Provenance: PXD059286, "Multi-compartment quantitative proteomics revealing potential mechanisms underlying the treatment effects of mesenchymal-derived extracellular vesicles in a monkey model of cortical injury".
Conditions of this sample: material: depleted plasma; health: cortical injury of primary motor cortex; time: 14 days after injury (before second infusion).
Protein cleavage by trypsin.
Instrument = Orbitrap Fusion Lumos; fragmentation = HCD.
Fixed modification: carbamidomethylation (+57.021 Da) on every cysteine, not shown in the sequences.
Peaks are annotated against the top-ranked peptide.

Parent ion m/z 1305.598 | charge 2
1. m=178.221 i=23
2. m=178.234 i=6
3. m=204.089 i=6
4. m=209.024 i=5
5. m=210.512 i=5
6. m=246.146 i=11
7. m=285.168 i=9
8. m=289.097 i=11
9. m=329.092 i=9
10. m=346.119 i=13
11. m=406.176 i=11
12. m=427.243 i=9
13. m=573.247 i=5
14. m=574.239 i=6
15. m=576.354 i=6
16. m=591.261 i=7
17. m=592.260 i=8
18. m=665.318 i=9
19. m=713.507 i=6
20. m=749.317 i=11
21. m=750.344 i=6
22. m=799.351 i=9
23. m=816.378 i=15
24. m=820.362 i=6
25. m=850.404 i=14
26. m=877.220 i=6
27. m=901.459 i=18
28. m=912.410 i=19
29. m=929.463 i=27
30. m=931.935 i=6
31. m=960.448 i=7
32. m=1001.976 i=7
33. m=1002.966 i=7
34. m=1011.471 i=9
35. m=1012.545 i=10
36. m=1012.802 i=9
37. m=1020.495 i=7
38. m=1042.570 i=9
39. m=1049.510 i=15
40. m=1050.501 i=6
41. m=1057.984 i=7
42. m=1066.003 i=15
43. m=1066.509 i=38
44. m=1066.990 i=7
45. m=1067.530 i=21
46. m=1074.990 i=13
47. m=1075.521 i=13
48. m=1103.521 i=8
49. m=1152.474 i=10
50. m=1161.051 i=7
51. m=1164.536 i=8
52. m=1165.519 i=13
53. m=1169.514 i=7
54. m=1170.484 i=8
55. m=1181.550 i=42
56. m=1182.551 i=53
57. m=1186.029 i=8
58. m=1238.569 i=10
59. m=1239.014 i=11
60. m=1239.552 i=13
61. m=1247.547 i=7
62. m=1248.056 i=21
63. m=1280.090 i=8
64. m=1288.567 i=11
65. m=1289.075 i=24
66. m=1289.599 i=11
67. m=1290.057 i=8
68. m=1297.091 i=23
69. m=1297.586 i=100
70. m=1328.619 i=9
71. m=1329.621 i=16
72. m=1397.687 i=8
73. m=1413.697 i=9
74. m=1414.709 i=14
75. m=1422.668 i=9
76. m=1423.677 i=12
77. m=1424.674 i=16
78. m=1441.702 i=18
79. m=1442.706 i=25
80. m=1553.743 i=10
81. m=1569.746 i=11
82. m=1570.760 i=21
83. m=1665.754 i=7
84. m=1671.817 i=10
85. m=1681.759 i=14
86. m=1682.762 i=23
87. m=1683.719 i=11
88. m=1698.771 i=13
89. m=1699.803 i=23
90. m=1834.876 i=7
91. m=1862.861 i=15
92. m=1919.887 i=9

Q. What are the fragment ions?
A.
246.146  y2
406.176  y3
591.261  y5
749.317  y7
1681.759  y14
285.168  b2
427.243  b4
816.378  b7
929.463  b8
1066.509  b9
1181.550  b10
1328.619  b11
1441.702  b12
1569.746  b13
1698.771  b14
574.239  y5-NH3
1152.474  y10-NH3
799.351  b7-NH3
1049.510  b9-NH3
1164.536  b10-NH3
1423.677  b12-H2O
1424.674  b12-NH3
1001.976  b17-NH3²⁺
1066.003  b18-NH3²⁺
1297.091  p-NH3²⁺
346.119  QGC internal
1182.551  b10 M+1
1442.706  b12 M+1
1682.762  y14 M+1

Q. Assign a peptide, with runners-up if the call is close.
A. QRAACTQLHDFLQEYGTQGCQV
Certainty: very strong, 99%

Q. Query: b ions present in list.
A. b2, b4, b7, b8, b9, b10, b11, b12, b13 and b14.

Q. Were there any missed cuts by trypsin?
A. 1 missed: after R2.